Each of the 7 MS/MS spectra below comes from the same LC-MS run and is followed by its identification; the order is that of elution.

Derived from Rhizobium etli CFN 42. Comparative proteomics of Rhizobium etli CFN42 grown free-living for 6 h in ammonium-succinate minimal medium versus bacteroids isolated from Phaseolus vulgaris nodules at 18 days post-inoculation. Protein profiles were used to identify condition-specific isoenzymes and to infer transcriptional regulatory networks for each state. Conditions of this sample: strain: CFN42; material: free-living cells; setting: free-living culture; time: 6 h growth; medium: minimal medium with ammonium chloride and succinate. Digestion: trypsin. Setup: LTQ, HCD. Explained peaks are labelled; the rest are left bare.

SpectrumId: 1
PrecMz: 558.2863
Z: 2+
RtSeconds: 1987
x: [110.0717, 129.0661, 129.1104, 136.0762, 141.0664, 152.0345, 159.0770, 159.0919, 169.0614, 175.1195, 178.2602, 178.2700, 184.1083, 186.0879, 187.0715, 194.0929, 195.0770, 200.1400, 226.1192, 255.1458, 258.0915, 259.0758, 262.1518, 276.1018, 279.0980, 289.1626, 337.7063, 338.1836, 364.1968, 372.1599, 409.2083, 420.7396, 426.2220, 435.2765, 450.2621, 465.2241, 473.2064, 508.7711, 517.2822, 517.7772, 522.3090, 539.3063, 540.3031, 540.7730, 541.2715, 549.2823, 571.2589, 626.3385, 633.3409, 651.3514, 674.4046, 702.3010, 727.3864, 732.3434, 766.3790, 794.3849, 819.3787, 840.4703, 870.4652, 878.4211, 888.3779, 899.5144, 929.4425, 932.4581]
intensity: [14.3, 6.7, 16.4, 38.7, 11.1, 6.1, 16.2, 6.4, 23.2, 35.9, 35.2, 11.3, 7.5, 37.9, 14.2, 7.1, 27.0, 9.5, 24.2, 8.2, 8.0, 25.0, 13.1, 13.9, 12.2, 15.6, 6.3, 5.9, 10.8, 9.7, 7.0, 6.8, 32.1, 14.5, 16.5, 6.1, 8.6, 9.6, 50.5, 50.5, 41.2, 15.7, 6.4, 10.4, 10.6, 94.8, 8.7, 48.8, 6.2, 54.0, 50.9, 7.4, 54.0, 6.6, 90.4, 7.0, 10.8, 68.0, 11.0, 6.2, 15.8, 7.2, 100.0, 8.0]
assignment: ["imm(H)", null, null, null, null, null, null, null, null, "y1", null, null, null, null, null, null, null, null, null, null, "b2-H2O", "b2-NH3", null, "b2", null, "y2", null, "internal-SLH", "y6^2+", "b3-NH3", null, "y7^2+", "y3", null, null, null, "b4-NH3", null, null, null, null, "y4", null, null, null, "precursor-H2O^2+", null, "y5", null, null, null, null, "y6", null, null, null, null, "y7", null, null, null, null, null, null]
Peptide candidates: {"QM[Oxidation]LTSLHNR": "99%"}

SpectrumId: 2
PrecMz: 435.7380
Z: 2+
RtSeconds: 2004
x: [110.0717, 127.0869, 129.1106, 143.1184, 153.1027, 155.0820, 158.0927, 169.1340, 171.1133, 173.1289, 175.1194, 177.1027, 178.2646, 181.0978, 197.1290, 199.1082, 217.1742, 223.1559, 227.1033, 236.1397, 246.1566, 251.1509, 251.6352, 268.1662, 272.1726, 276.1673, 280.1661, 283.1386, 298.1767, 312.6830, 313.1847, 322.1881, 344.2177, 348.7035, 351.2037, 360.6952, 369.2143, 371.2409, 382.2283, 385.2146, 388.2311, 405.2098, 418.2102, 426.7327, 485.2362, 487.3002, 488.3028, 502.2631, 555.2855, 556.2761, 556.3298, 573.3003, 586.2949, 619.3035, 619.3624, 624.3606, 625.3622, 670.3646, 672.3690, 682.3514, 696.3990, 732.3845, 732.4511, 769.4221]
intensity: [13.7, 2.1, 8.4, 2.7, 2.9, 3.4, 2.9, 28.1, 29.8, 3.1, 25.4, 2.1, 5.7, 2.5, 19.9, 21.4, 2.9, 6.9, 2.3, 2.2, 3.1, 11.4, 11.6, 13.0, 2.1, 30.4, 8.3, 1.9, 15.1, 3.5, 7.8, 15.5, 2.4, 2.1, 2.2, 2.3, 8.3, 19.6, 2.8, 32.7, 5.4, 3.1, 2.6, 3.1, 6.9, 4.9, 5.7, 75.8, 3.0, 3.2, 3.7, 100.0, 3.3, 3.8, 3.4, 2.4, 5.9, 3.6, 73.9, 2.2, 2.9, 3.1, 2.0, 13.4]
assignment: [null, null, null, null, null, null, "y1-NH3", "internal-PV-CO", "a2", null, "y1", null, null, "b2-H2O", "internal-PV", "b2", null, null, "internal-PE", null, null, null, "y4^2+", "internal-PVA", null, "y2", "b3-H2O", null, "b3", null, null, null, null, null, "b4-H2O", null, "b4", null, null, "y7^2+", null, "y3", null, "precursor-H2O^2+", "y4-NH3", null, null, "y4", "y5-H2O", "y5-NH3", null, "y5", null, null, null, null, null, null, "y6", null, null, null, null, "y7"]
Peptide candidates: {"TPVAPETR": "99%"}

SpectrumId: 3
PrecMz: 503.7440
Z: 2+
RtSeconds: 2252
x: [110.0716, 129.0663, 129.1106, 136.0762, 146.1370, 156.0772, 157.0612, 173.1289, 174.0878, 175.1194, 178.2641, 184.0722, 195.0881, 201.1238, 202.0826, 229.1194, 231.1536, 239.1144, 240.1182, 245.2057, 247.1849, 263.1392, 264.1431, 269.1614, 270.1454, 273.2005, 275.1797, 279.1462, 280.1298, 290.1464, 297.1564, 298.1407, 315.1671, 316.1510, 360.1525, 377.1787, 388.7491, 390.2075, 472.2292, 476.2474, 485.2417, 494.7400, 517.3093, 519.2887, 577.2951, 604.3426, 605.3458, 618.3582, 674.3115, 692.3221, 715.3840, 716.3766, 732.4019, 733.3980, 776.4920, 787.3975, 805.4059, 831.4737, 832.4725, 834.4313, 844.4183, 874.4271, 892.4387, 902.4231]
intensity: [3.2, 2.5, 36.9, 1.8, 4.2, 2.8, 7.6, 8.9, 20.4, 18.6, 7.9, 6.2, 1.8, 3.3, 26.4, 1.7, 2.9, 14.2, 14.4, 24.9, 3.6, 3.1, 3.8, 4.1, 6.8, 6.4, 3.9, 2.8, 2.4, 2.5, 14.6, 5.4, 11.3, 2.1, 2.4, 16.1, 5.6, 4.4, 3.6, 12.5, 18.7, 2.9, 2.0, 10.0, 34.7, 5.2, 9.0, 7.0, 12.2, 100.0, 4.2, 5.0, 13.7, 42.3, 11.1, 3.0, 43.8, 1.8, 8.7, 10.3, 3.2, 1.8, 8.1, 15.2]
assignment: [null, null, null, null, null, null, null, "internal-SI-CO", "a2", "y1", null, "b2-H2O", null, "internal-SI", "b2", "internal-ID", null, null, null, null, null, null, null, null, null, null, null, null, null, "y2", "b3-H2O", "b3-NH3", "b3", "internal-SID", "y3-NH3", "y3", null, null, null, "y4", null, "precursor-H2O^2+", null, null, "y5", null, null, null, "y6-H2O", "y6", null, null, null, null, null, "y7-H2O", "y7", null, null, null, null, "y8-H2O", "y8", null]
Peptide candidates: {"NSIDTVSDR": "99%"}

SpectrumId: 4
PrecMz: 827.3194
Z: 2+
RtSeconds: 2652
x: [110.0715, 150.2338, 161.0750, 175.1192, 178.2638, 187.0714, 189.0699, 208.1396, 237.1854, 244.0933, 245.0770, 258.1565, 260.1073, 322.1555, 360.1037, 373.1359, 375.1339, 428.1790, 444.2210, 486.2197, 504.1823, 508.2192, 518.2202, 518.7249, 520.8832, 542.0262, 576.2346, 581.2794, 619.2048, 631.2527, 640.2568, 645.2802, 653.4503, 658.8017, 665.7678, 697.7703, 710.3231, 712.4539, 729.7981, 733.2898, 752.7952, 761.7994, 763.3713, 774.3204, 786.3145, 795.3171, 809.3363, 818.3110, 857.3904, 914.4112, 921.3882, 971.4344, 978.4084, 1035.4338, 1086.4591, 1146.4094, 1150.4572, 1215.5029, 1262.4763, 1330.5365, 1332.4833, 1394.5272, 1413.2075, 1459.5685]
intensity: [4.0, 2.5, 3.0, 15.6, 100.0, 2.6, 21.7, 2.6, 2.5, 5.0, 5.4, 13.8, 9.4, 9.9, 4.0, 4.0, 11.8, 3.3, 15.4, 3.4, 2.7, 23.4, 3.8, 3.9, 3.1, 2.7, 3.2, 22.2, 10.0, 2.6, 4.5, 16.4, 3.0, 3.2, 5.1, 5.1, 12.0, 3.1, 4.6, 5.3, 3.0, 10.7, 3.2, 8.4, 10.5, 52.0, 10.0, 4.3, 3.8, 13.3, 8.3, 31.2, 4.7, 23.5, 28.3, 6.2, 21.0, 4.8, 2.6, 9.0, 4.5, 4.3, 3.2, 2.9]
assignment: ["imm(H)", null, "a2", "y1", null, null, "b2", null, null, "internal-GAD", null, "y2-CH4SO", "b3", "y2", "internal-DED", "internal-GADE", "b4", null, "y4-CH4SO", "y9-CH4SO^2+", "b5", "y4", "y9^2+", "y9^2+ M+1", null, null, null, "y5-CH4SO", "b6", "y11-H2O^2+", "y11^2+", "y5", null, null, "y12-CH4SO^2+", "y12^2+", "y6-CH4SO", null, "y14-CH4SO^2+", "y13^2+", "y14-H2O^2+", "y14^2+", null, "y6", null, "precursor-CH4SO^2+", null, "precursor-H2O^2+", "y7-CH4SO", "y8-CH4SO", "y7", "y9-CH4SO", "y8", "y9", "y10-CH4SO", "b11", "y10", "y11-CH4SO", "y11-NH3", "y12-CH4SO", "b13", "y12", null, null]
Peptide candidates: {"MGADEDGGFEHGEM[Oxidation]R": "99%"}

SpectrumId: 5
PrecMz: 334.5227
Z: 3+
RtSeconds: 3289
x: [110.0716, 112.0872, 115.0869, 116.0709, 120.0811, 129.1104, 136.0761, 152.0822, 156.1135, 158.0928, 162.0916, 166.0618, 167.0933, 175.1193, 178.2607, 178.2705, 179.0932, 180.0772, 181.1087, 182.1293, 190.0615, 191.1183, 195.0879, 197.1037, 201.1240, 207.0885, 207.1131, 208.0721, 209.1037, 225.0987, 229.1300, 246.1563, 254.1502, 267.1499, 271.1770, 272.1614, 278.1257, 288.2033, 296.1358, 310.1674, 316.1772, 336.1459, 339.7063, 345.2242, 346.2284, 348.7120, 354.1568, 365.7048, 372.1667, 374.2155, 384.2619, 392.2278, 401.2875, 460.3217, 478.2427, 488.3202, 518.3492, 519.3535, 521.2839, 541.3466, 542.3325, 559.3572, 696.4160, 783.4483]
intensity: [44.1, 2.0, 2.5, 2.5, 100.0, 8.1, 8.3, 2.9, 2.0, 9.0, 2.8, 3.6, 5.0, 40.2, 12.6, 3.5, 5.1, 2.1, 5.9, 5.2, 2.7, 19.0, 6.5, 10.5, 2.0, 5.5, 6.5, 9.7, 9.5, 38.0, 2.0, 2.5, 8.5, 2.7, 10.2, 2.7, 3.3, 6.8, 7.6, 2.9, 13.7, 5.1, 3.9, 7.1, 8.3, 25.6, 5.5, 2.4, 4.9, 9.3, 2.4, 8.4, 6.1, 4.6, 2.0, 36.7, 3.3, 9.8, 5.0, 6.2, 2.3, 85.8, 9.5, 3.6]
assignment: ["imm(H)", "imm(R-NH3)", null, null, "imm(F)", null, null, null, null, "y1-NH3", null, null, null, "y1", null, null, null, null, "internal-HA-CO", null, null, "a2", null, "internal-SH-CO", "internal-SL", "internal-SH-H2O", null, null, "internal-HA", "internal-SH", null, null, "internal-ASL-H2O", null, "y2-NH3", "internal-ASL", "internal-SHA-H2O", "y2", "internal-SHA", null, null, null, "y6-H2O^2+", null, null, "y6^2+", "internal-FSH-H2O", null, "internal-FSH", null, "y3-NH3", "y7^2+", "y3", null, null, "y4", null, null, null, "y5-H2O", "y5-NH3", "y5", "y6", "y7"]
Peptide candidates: {"AFSHASLLR": "99%"}

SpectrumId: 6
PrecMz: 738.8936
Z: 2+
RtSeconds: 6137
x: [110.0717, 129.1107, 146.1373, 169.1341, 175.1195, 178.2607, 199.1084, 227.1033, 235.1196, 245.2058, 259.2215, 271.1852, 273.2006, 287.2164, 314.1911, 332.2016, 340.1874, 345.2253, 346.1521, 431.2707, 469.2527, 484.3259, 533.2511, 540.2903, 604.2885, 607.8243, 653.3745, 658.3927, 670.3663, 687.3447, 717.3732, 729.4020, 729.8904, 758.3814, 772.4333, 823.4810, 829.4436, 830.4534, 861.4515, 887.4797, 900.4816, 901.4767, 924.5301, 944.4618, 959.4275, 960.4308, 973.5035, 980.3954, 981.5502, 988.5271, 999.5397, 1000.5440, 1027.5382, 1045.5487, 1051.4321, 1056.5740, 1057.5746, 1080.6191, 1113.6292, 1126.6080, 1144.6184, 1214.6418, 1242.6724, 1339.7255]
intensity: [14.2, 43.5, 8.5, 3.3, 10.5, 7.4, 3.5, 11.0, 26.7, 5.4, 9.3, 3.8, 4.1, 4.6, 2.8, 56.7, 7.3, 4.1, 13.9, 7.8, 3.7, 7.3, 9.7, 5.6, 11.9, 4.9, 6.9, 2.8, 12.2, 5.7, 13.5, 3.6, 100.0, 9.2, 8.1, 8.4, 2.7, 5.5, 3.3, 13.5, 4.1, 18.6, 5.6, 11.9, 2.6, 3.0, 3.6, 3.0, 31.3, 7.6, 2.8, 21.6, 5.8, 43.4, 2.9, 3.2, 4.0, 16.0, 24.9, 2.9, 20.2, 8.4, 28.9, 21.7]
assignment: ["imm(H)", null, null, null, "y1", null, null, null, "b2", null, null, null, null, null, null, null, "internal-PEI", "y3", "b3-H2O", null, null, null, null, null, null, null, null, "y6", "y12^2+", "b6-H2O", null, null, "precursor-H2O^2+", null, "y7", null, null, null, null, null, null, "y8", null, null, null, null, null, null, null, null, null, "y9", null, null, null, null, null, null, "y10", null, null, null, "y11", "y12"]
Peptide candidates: {"HPEIVENALEAVR": "99%"}

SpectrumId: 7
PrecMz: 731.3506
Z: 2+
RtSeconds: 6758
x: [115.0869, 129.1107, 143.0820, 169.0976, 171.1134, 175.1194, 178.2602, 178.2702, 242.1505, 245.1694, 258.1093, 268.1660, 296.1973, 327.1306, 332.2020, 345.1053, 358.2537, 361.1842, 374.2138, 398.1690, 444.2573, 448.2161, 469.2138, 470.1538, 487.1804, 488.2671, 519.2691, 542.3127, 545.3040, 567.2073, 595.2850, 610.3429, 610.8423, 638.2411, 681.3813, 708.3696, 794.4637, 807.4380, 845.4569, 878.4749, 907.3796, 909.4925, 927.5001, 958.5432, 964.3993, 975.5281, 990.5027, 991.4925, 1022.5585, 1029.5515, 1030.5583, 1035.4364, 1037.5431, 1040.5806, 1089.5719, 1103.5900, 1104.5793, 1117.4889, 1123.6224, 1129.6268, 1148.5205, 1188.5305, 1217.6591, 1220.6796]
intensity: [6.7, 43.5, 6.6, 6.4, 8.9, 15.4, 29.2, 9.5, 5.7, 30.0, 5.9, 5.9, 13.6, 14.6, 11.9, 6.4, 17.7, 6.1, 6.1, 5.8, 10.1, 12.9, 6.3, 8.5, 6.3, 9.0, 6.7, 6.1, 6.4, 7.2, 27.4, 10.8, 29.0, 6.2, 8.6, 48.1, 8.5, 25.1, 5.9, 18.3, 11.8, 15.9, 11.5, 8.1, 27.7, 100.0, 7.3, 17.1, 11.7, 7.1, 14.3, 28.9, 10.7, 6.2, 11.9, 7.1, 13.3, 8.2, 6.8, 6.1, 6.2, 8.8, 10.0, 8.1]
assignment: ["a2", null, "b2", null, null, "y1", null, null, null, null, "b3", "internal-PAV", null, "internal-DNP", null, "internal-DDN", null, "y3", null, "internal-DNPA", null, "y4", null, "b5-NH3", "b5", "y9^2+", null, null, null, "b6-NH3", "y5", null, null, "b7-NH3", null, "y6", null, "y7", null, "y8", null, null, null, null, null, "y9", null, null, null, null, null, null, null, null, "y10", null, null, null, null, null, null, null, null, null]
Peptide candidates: {"AADDNPAVLFSGER": "99%"}
Probably co-isolated: LGAPTLDLAHVAAGR/2 at m/z 731.41, with b2 171.1134, b3 242.1505, y4 374.2138, y6 610.3429, y7 681.3813, y8 794.4637, y9 909.4925, y11 1123.6224, y12 1220.6796